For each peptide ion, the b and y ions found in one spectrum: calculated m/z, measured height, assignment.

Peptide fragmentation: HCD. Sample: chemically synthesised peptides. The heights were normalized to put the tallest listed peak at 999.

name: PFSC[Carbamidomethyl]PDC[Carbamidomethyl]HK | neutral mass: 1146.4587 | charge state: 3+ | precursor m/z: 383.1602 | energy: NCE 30
m/e  I(rel)  ion
142.589  10  y2^2+
147.113  162  y1
222.605  201  y3^2+
245.128  292  b2
284.172  479  y2
328.645  142  y5^2+
332.160  220  b3
408.660  159  y6^2+
444.202  429  y3
452.176  79  y7^2+
492.191  190  b4
525.710  73  y8^2+
559.229  201  y4
656.282  999  y5
816.313  142  y6
903.345  172  y7

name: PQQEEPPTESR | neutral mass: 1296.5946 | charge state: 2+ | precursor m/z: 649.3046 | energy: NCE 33
m/e  I(rel)  ion
175.119  109  y1
226.119  663  b2
262.151  124  y2
343.677  86  y6^2+
354.177  223  b3
483.220  135  b4
589.294  93  y5
612.262  198  b5
686.347  999  y6
815.389  205  y7
944.432  281  y8
1072.491  528  y9

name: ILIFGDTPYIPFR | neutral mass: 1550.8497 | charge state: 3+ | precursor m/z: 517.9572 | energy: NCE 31
m/e  I(rel)  ion
175.119  128  y1
210.124  80  y3^2+
227.175  503  b2
322.187  33  y2
340.259  31  b3
396.724  44  y6^2+
419.240  999  y3
532.324  201  y4
695.388  232  y5
792.440  66  y6
1020.540  10  b9
1065.536  13  y9

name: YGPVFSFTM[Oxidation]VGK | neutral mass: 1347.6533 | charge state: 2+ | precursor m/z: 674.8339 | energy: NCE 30
m/e  I(rel)  ion
147.113  24  y1
204.134  109  y2
221.092  69  b2
303.203  83  y3
318.145  122  b3
417.213  87  b4
450.238  57  y4
466.731  8  y8^2+
551.286  115  y5
564.282  44  b5
564.792  420  y10^2+
593.302  67  y11^2+
698.354  134  y6
785.386  509  y7
932.455  999  y8
1031.523  164  y9
1128.576  56  y10
1185.597  76  y11

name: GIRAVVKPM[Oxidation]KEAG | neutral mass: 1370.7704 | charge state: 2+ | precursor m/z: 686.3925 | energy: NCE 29
m/e  I(rel)  ion
327.214  158  b3
404.214  235  y4
497.319  121  b5
548.837  827  b10^2+
551.249  76  y5
596.388  354  b6
613.358  676  b11^2+
648.302  440  y6
648.876  969  b12^2+
724.483  999  b7
776.397  100  y7
968.571  134  b9

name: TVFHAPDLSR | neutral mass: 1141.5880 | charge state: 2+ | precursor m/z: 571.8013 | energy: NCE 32
m/e  I(rel)  ion
175.119  984  y1
201.123  999  b2
375.235  225  y3
398.209  566  y7^2+
471.743  435  y8^2+
485.251  149  b4
556.288  126  b5
587.315  768  y5
658.352  814  y6
795.411  496  y7
942.479  446  y8
968.484  157  b9

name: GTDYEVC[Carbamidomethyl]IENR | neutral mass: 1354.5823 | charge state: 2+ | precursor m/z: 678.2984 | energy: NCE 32
m/e  I(rel)  ion
159.076  90  b2
175.119  99  y1
274.103  224  b3
289.162  255  y2
346.163  17  y5^2+
395.697  16  y6^2+
418.204  237  y3
437.167  47  b4
531.289  231  y4
541.750  5  y8^2+
566.209  62  b5
665.278  30  b6
691.319  999  y5
790.388  952  y6
825.308  8  b7
919.430  655  y7
1082.494  225  y8
1181.478  3  b10
1197.521  154  y9

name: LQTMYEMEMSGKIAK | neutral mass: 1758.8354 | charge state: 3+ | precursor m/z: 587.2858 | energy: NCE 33
m/e  I(rel)  ion
147.113  525  y1
218.150  234  y2
242.150  999  b2
331.234  122  y3
343.198  112  b3
367.715  63  y7^2+
516.350  164  y5
562.278  134  y10^2+
603.382  554  y6
643.810  407  y11^2+
709.330  178  y12^2+
734.423  552  y7
759.854  230  y13^2+
863.466  375  y8
994.506  636  y9
1123.549  274  y10
1286.612  298  y11

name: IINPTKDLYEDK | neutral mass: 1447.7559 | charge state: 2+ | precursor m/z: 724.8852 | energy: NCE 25
m/e  I(rel)  ion
147.113  81  y1
227.175  297  b2
262.140  187  y2
341.218  250  b3
391.182  41  y3
506.253  13  y8^2+
539.319  9  b5
554.246  50  y4
554.780  197  y9^2+
611.801  999  y10^2+
651.832  6  b11^2+
667.330  86  y5
667.414  7  b6
668.343  242  y11^2+
782.357  70  y6
782.441  56  b7
895.525  29  b8
910.452  35  y7
1011.499  41  y8
1058.588  27  b9
1108.552  520  y9
1187.631  64  b10
1222.595  300  y10
1302.658  60  b11
1335.679  14  y11

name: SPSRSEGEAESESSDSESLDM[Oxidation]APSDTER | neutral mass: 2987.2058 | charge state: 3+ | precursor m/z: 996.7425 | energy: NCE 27
m/e  I(rel)  ion
175.119  55  y1
304.162  33  y2
352.664  42  y6^2+
405.209  81  y3
451.204  36  b9^2+
515.257  44  b5
520.236  38  y4
575.756  39  y10^2+
607.268  67  y5
619.272  54  y11^2+
644.300  97  b6
704.321  999  y6
768.308  125  b15^2+
775.358  330  y7
811.824  93  b16^2+
830.364  84  b8
876.346  105  b17^2+
901.401  79  b9
919.862  52  b18^2+
922.393  159  y8
976.404  103  b19^2+
1030.444  203  b10
1033.917  124  b20^2+
1037.420  392  y9
1107.435  63  b21^2+
1117.476  135  b11
1142.953  85  b22^2+
1150.505  123  y10
1237.536  187  y11
1246.518  128  b12
1535.609  57  b15

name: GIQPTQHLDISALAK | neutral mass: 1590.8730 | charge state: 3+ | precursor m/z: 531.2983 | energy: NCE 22
m/e  I(rel)  ion
147.113  15  y1
171.113  117  b2
218.150  6  y2
299.171  130  b3
331.234  6  y3
381.698  17  b7^2+
396.224  5  b4
402.271  6  y4
484.282  14  y9^2+
489.303  17  y5
548.311  18  y10^2+
598.835  33  y11^2+
602.387  14  y6
647.362  999  y12^2+
711.391  147  y13^2+
717.414  19  y7
967.557  8  y9

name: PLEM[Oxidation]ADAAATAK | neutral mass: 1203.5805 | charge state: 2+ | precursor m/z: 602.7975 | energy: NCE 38
m/e  I(rel)  ion
147.113  999  y1
211.144  912  b2
218.150  525  y2
319.198  588  y3
340.187  523  b3
390.235  390  y4
433.208  93  y9^2+
461.272  221  y5
487.222  245  b4
532.309  408  y6
558.259  125  b5
647.336  408  y7
673.286  278  b6
718.373  559  y8
744.323  298  b7
815.360  198  b8
994.451  311  y10
1107.535  129  y11

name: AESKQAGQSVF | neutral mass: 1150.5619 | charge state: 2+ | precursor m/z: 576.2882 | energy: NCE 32
m/e  I(rel)  ion
166.086  882  y1
201.087  999  b2
265.155  333  y2
288.119  99  b3
336.669  38  b7^2+
352.187  34  y3
400.698  189  b8^2+
416.214  87  b4
444.215  340  b9^2+
480.245  36  y4
544.273  240  b5
615.310  351  b6
672.331  309  b7
736.362  30  y7
800.390  445  b8
864.457  58  y8
887.422  720  b9
951.489  311  y9
986.490  91  b10

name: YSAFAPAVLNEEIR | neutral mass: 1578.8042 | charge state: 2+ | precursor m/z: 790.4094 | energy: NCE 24
m/e  I(rel)  ion
175.119  16  y1
251.103  48  b2
288.203  22  y2
322.140  113  b3
417.246  13  y3
469.208  110  b4
472.264  1  y8^2+
520.790  295  y9^2+
540.245  281  b5
546.288  13  y4
556.309  111  y10^2+
629.843  21  y11^2+
637.298  12  b6
660.331  55  y5
665.362  29  y12^2+
708.335  14  b7
708.878  6  y13^2+
773.415  99  y6
807.404  25  b8
872.484  38  y7
920.488  9  b9
943.521  27  y8
1034.531  3  b10
1040.573  999  y9
1111.611  190  y10
1163.573  2  b11
1258.679  57  y11
1292.616  2  b12
1329.716  21  y12
1405.700  1  b13
1416.748  5  y13